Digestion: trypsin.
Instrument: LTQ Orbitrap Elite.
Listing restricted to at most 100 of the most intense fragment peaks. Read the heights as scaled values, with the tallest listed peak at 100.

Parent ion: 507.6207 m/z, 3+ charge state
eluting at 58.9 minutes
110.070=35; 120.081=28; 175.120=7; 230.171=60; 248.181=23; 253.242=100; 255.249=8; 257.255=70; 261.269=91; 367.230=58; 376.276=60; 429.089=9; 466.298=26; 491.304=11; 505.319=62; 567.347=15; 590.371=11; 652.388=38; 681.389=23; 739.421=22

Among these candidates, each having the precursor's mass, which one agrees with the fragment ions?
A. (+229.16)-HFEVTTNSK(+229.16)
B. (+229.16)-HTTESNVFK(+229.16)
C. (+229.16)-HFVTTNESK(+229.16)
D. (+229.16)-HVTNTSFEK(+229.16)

Option D: (+229.16)-HVTNTSFEK(+229.16).

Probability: 0.99
Peak annotations:
mz,ion
505.319,y2
376.276,y1
230.171,whole tag
367.230,b1
652.388,y3
110.070,imm(H)
120.081,imm(F)
466.298,b2
681.389,b4
739.421,y4
567.347,b3